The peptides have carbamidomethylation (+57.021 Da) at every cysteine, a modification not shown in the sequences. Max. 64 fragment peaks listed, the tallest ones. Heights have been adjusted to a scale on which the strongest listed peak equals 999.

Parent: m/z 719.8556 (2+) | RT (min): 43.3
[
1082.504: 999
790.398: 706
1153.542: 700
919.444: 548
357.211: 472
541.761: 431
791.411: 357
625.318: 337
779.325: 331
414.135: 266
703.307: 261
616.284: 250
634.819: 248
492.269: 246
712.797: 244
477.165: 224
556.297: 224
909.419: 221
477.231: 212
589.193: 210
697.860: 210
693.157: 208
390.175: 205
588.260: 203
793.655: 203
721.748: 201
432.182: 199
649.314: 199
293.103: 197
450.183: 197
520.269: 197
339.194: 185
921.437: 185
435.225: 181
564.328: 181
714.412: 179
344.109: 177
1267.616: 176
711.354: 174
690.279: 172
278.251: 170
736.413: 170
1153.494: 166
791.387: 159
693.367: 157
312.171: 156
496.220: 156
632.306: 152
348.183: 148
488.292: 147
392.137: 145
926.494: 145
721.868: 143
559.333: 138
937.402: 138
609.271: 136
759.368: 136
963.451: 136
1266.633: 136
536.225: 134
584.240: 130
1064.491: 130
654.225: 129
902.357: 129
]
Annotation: 559.333 = y5 | 790.398 = y7 | 919.444 = y8 | 1082.504 = y9 | 541.761 = y9^2+ | 1153.542 = y10 | 1266.633 = y11 | 357.211 = b4 | 520.269 = b5 | 649.314 = b6 | 1064.491 = b10 | 625.318 = y11-NH3^2+ | 339.194 = b4-H2O | 711.354 = prec-NH3^2+ | 477.231 = int(IAYE)
Top candidate: TAIAYEACALIDK [99%]
Modifications: only the fixed ones; Calculated monoisotopic mass: 1437.7174 Da; Intensity explained: 38%; Bond coverage: 7 of 12; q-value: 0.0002

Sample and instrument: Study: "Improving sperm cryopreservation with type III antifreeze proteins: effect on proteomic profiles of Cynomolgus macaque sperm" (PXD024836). Experimental condition: organism: Macaca fascicularis; material: sperm. The peptides come from proteins digested with trypsin. Spectra were acquired on timsTOF Pro.